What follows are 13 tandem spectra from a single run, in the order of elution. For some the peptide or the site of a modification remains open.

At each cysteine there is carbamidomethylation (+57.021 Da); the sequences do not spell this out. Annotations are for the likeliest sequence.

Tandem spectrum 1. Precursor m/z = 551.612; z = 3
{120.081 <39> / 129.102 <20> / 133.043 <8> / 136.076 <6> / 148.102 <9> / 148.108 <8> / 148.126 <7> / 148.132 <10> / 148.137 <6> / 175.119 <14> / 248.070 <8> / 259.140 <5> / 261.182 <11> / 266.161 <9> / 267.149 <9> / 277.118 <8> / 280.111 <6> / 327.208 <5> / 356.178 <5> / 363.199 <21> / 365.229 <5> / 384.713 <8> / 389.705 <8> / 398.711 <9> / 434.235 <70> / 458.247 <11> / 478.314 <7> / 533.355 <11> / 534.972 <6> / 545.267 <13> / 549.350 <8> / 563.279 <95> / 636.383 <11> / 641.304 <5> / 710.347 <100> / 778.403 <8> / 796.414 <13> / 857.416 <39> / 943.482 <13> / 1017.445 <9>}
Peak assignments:
175.12  y(1) +R
363.20  y(3) +ST
434.24  y(4) +A
563.28  y(5) +E
710.35  y(6) +F
857.42  y(7) +F
1017.45  y(8) +C
266.16  b(2) +HK
365.23  b(3) +V
478.31  b(4) +I
549.35  b(5) +A
636.38  b(6) +S
796.41  b(7) +C
398.71  b(7) 2+
943.48  b(8) +F
259.14  y(2)-NH3
545.27  y(5)-H2O
778.40  b(7)-H2O
389.71  b(7)-H2O 2+
248.07  internal SC
277.12  internal FE
120.08  imm(F)
133.04  imm(C(cam))
Possible peptides:
  HKVIASCFFEASTR (confidence 99%)
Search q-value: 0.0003
Protein's organism: Escherichia coli
Residues the ladder does not order: H1-K2, S12-T13

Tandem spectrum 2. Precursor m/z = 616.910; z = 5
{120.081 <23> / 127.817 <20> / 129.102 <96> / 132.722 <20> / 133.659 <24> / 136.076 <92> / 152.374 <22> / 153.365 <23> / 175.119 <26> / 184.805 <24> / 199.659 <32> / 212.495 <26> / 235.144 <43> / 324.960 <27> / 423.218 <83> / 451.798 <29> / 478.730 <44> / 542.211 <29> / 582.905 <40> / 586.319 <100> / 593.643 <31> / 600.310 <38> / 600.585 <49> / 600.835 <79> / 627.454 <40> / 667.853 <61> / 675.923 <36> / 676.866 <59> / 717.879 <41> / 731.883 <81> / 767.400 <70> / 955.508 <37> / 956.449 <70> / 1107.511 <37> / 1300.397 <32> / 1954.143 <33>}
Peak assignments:
956.45  y(8)
478.73  y(8) 2+
586.32  b(11) 2+
667.85  b(12) 2+ +Y
731.88  b(13) 2+ +Q
767.40  b(14) 2+ +A
129.10  y(1)-H2O
136.08  imm(Y)
Possible peptides:
  HRIVGIHTEGAYQAIYVDTPGLHM[+15.9949]EEK (confidence 60%)

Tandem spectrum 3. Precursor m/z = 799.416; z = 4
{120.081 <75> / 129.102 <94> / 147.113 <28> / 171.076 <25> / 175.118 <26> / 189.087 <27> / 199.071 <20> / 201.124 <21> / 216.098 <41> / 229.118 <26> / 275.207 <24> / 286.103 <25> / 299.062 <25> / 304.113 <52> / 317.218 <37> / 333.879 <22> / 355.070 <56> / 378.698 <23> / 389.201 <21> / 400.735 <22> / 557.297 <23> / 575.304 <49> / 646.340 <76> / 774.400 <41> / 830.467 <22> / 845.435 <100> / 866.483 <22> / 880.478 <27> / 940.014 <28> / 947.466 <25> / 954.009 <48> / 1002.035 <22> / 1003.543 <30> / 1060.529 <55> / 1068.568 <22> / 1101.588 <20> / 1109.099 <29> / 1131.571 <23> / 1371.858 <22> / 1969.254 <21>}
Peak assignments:
147.11  y(1) +K
317.22  y(3) +AV
575.30  y(5) +EE
646.34  y(6) +A
774.40  y(7) +Q
845.44  y(8) +A
1060.53  y(10) +SQ
189.09  b(2) +ST
304.11  b(3) +D
947.47  b(9)
880.48  b(17) 2+
954.01  b(18) 2+ +F
1003.54  b(19) 2+ +V
129.10  y(1)-H2O
557.30  y(5)-H2O
378.70  y(7)-H2O 2+
171.08  b(2)-H2O
286.10  b(3)-H2O
201.12  internal IS
216.10  internal SQ
229.12  internal DI
120.08  imm(F)
Possible peptides:
  STDISVKTDQKVVTLSGFVESQAQAEEAVK (confidence 90%)
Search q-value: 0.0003
Protein's organism: Escherichia coli
Residues the ladder does not order: S1-T2, I4-D9, Q10-G17, S21-Q22, A28-V29

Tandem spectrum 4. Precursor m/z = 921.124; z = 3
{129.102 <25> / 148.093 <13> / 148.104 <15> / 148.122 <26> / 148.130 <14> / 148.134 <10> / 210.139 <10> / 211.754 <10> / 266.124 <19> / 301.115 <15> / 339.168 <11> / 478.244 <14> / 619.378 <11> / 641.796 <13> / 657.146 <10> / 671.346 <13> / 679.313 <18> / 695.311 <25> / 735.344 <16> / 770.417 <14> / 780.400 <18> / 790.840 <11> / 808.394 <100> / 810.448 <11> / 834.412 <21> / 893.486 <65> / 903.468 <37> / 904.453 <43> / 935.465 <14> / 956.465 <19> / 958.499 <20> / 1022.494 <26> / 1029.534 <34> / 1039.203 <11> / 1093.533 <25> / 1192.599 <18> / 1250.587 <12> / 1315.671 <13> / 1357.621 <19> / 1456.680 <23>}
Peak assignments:
478.24  y(4)
735.34  y(6) +QE
834.41  y(7) +V
935.47  y(8) +T
1022.49  y(9) +S
1093.53  y(10) +A
1192.60  y(11) +V
903.47  y(17) 2+
956.47  b(8)
1357.62  b(12)
679.31  b(12) 2+
1456.68  b(13) +V
671.35  y(6)-CH4SO
770.42  y(7)-CH4SO
958.50  y(9)-CH4SO
1029.53  y(10)-CH4SO
780.40  y(15)-NH3 2+
641.80  b(11)-H2O 2+
301.12  internal QDG
Possible peptides:
  GFVRGEFYTQDGVLVASTVQEGVM[+15.9949]R (confidence 90%)
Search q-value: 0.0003
Protein's organism: Escherichia coli
Residues the ladder does not order: G1-Y8, T9-G12, Q20-E21, G22-R25

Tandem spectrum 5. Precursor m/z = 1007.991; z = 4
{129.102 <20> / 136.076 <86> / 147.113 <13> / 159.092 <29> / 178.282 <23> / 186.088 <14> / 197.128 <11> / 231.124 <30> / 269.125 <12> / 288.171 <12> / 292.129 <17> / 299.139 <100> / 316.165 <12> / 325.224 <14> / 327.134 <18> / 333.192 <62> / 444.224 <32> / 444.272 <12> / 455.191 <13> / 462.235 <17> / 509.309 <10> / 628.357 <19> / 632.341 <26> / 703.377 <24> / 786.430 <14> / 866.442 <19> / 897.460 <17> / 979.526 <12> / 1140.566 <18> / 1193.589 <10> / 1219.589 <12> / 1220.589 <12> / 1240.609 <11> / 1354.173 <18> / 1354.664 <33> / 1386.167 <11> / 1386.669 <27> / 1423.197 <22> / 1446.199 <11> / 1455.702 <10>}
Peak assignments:
147.11  y(1) +K
333.19  y(2) +W
462.24  y(3) +E
632.34  y(5) +GI
703.38  y(6) +A
866.44  y(7) +Y
979.53  y(8) +I
1386.17  y(23) 2+
327.13  b(2) +YY
455.19  b(3) +Q
129.10  y(1)-H2O
316.17  y(2)-NH3
444.22  y(3)-H2O
1354.17  y(23)-CH4SO 2+
1240.61  b(11)-H2O
299.14  a(2)
186.09  internal QG
197.13  internal PV
292.13  internal YQ
325.22  internal PVK
509.31  internal PSPVK
136.08  imm(Y)
159.09  imm(W)
1354.66  y(23)-CH4SO 2+ isotope
1386.67  y(23) 2+ isotope
Possible peptides:
  YYQGTPSPVKHPELTDM[+15.9949]VIFRENSEDIYAGIEWK (confidence 90%)
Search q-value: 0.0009
Protein's organism: Escherichia coli
Residues the ladder does not order: G4-H11, P12-D26, G30-I31

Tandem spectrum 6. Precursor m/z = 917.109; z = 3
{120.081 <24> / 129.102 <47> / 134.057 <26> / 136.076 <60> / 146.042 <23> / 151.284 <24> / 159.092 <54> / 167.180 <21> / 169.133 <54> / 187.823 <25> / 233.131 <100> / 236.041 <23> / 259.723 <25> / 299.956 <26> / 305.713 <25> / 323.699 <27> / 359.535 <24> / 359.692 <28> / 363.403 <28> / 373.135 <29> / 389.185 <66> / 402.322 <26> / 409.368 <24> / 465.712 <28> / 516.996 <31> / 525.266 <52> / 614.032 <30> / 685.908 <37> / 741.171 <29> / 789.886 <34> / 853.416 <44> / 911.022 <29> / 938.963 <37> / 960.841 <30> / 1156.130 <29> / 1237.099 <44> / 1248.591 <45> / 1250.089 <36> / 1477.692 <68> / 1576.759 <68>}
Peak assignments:
525.27  y(4)
1248.59  y(11)
1477.69  y(14) +GTA
1576.76  y(15) +V
389.19  b(3) +M[+15.9949]LQ
129.10  y(1)-H2O
233.13  a(2)
373.14  internal EEN
136.08  imm(Y)
159.09  imm(W)
Possible peptides:
  M[+15.9949]LQEENIWIVGTAGEADHTLYQSK (confidence 60%)

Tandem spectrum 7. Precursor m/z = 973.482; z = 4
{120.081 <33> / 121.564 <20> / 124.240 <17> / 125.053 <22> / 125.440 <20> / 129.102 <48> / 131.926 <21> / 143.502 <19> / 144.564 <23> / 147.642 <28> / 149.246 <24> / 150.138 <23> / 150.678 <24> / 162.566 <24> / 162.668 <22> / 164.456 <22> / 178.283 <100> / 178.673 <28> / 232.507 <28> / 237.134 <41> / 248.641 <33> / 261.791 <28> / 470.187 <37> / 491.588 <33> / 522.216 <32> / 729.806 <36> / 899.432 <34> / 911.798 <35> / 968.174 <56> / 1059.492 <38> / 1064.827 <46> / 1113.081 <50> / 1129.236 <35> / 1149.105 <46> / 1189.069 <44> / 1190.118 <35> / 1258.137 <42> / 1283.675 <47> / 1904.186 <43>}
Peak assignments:
1283.68  y(11)
1113.08  y(20) 2+
237.13  b(2) +VH
129.10  y(1)-H2O
120.08  imm(F)
Possible peptides:
  VHYDTTLNGGFATAM[+15.9949]ALNADATEKVISVQEMHAQIK (confidence 60%)

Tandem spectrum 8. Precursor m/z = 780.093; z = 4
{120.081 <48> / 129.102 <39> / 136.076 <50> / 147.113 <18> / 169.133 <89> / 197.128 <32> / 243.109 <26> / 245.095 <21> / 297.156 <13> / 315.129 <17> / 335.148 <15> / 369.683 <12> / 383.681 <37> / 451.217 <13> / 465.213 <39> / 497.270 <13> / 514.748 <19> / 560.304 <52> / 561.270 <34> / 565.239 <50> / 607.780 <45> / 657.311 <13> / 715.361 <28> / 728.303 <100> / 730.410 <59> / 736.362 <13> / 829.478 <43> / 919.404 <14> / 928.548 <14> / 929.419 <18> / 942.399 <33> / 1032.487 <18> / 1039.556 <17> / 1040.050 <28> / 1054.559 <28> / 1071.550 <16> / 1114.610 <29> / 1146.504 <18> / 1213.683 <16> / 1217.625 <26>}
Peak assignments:
335.15  y(2) +CR
565.24  y(4) +TE
728.30  y(5) +Y
942.40  y(7) +DV
561.27  b(5)
919.40  b(9)
1032.49  b(10) +L
297.16  b(3)-H2O
497.27  b(5)-CH4SO
120.08  imm(F)
136.08  imm(Y)
Possible peptides:
  KDAM[+15.9949]VPM[+15.9949]GGLLCMKDDSFFDVYTECR (confidence 90%)
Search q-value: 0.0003
Protein's organism: Escherichia coli
Residues the ladder does not order: K1-V5, P6-G9, L11-F19, D20-V21, T23-E24, C25-R26

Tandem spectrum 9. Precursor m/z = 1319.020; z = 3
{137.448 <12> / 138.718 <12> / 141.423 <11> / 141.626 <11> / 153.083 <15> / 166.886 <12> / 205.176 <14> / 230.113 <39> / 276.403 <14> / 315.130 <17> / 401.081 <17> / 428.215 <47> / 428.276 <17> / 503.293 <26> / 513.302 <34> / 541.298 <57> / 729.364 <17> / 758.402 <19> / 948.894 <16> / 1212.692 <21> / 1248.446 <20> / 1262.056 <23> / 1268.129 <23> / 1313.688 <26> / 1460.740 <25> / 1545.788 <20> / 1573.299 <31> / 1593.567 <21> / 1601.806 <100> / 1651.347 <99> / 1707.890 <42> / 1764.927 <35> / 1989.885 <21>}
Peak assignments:
503.29  y(4)
1573.30  y(30) 2+
1601.81  y(31) 2+ +G
1651.35  y(32) 2+ +V
1707.89  y(33) 2+ +I
428.22  b(4)
541.30  b(5) +L
513.30  a(5)
315.13  internal ADQ
Possible peptides:
  IADQLIVGGGIANTFIAAQGHDVGKSLYEADLVDEAKR (confidence 60%)

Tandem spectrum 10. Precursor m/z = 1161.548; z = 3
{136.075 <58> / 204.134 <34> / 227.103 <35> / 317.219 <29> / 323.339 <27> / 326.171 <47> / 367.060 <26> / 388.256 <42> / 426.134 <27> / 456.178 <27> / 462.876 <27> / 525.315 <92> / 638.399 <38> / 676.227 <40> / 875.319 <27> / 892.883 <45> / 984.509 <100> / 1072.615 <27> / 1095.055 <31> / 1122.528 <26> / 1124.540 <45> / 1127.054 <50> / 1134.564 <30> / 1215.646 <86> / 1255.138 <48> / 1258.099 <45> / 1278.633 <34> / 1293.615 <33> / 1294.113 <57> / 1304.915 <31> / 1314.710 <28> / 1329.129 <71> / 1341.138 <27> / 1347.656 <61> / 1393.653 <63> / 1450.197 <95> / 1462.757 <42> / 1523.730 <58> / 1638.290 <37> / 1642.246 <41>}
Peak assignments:
204.13  y(2) +GK
317.22  y(3) +I
388.26  y(4) +A
525.32  y(5) +H
638.40  y(6) +I
1215.65  y(11)
1314.71  y(12) +V
1127.05  y(21) 2+
1347.66  y(26) 2+
676.23  b(5)
1095.06  y(21)-CH4SO 2+
426.13  internal YDM[+15.9949]
136.08  imm(Y)
Possible peptides:
  YSYDM[+15.9949]LGEAALTAADAQAYM[+15.9949]VSYQQAIHAIGK (confidence 90%)
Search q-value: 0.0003
Protein's organism: Escherichia coli
Residues the ladder does not order: Y1-M5, G7-L11, T12-M20, S22-A26, G31-K32

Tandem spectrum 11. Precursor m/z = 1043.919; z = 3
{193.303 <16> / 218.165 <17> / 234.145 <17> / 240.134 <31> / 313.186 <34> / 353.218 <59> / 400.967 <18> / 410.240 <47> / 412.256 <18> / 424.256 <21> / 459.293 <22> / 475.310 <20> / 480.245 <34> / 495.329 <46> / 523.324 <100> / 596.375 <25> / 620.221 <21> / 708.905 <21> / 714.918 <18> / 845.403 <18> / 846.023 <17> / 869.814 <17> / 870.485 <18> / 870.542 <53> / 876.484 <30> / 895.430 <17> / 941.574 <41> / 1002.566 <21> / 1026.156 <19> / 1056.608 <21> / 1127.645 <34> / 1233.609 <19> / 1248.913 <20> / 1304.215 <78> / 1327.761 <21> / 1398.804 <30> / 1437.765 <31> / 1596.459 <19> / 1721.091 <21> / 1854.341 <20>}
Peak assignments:
459.29  y(4)
870.54  y(8)
941.57  y(9) +A
1056.61  y(10) +D
1127.65  y(11) +A
1327.76  y(13) +SL
1398.80  y(14) +A
1304.22  y(26) 2+
240.13  b(2) +[-17.0265]-QK
410.24  b(4) +VA
523.32  b(5) +L
1002.57  b(10)
708.91  b(14) 2+
495.33  a(5)
313.19  internal PSK
412.26  internal PSKV
480.25  internal PPDAV
596.38  internal PSKVLA
Possible peptides:
  [-17.0265]-QKVALPPDAVLTVTLSDASLADAPSKVLAQK (confidence 90%)
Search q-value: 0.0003
Protein's organism: Escherichia coli
Residues the ladder does not order: Q1-K2, V3-A4, P6-V10, L11-T14, L15-D17, S19-L20, P24-V27, L28-K31

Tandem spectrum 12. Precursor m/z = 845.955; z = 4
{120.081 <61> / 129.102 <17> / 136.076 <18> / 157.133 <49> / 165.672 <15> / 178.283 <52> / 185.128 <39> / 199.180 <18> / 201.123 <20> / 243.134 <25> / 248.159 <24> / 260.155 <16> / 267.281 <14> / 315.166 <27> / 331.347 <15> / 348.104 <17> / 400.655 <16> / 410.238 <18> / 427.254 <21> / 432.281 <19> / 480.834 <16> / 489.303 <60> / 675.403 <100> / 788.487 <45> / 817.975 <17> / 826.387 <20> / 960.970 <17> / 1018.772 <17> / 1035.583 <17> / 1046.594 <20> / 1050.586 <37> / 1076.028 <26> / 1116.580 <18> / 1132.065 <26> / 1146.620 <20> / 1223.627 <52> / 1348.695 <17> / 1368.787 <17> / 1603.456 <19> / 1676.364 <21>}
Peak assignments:
248.16  y(2) +TK
432.28  y(4) +AL
489.30  y(5) +G
675.40  y(7) +SV
788.49  y(8) +I
1050.59  y(10) +DF
185.13  b(2) +AL
427.25  b(4) +LE
1116.58  b(21) 2+
1223.63  b(23) 2+ +VD
129.10  y(1)-H2O
157.13  a(2)
201.12  internal VT
243.13  internal LE
315.17  internal NVT
120.08  imm(F)
Possible peptides:
  ALLEVSGNVTDKTLREFAETGVDFISVGALTK (confidence 90%)
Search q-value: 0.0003
Protein's organism: Escherichia coli
Residues the ladder does not order: A1-L2, L3-E4, V5-G21, S26-V27, A29-L30, T31-K32

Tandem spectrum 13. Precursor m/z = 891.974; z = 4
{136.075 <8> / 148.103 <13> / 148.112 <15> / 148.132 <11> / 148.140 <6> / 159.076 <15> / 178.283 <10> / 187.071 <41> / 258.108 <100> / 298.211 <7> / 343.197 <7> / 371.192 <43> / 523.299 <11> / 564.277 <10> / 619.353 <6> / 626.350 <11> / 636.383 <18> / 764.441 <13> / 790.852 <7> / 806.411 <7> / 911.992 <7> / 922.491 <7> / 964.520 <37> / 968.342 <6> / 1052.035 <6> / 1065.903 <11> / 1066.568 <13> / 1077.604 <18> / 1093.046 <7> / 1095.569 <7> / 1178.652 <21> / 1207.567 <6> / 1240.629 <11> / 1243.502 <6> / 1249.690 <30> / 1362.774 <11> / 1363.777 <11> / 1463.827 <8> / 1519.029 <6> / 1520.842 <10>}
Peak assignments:
523.30  y(4)
636.38  y(5) +L
764.44  y(6) +Q
964.52  y(8) +AE
1077.60  y(9) +L
1178.65  y(10) +T
1249.69  y(11) +A
1362.77  y(12) +L
1463.83  y(13) +T
1520.84  y(14) +G
187.07  b(2) +DA
258.11  b(3) +A
371.19  b(4) +L
626.35  b(7) +IAA
619.35  y(5)-NH3
1093.05  b(21)-H2O 2+
159.08  a(2)
343.20  a(4)
298.21  internal ALI
136.08  imm(Y)
1363.78  y(12) isotope
Possible peptides:
  DAALIAAAQKVEHYEIASYGTLATLAEQLGYRK (confidence 90%)
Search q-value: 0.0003
Protein's organism: Escherichia coli
Residues the ladder does not order: D1-A2, I5-A7, A8-Y19, A26-E27, G30-K33

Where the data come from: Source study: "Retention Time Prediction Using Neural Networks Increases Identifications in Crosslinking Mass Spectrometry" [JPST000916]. Sample: Escherichia coli. The study develops a neural network (xiRT) to predict chromatographic retention times of crosslinked peptides and uses them to rescore crosslink identifications. Data come from a DSS-crosslinked E. coli lysate separated by SEC, SCX, hSAX and reversed-phase chromatography, and from a crosslinked Fanconi anaemia monoubiquitin ligase complex separated by SCX and reversed phase. E. coli K-12 lysate SEC-fractionated, crosslinked with DSS, pooled, reduced/alkylated, LysC/trypsin digested, SCX and hSAX fractionated; nano-RP C18 50 cm LC, Q Exactive HF (or Fusion Lumos), top10 stepped-HCD, precursors z=3-6. The sample: material: Fanconi anaemia monoubiquitin ligase complex; extract: SCX fractionation; fraction: SCX 25 to 28. The sample was digested using trypsin.